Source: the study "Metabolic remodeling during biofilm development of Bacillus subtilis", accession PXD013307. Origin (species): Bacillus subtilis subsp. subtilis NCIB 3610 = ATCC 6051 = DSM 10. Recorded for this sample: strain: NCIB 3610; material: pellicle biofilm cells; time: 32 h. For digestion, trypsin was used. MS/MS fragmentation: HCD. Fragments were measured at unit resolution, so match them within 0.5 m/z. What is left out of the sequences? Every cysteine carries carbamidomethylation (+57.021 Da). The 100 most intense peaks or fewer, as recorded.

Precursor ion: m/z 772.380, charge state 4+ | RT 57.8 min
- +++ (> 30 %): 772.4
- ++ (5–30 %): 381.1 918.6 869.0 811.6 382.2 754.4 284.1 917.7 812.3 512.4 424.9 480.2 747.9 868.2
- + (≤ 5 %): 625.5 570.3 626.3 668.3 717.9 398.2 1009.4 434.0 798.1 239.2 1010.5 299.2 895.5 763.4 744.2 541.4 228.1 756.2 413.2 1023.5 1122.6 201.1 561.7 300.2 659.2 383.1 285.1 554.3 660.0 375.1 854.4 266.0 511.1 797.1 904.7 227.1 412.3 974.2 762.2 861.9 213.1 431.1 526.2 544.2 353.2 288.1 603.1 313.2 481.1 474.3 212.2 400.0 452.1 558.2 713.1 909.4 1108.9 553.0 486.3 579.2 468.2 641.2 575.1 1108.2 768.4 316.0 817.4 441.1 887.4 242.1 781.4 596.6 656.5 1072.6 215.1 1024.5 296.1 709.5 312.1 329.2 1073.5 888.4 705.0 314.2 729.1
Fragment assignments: none made
Peptide call: unassigned
Precursor neutral mass: 3085.491 Da